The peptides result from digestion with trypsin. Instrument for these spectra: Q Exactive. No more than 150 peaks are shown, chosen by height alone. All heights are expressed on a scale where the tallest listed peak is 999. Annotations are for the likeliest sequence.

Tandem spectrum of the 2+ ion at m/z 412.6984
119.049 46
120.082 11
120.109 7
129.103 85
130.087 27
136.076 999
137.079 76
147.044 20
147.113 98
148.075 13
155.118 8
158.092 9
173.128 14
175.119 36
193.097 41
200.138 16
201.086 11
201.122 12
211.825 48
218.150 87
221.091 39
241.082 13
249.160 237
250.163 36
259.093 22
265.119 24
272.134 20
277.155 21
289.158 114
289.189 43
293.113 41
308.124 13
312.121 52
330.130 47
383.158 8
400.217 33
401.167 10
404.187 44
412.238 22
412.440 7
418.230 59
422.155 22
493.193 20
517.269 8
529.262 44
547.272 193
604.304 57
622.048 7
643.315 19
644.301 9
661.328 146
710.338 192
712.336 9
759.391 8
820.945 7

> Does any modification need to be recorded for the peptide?
Modifications to report: none.

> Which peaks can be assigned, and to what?
136.076 = immonium Y, 661.328 = y6, 289.158 = y2, 137.079 = immonium Y iso1, 604.304 = y5, 404.187 = y3, 193.097 = a2, 221.091 = b2, 175.119 = y1, 272.134 = y2-NH3, 643.315 = y6-H2O, 173.128 = int SI-CO, 308.124 = b3, 201.122 = int SI, 158.092 = y1-NH3, 644.301 = y6-NH3, 517.269 = y4

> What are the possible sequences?
YGSIDNR (prob. 99%)

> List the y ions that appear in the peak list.
y1, y2, y3, y4, y5 and y6.

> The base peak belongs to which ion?
Ion immonium Y is the peak at m/z 136.076: the immonium ion of tyrosine.

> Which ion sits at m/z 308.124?
The identity of the m/z 308.124 peak is b3: the first 3 residues (YGS), charge 1+.

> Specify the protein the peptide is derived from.
Uncharacterized zinc protease YmfH (ymfH, O31766), residues 44 to 50.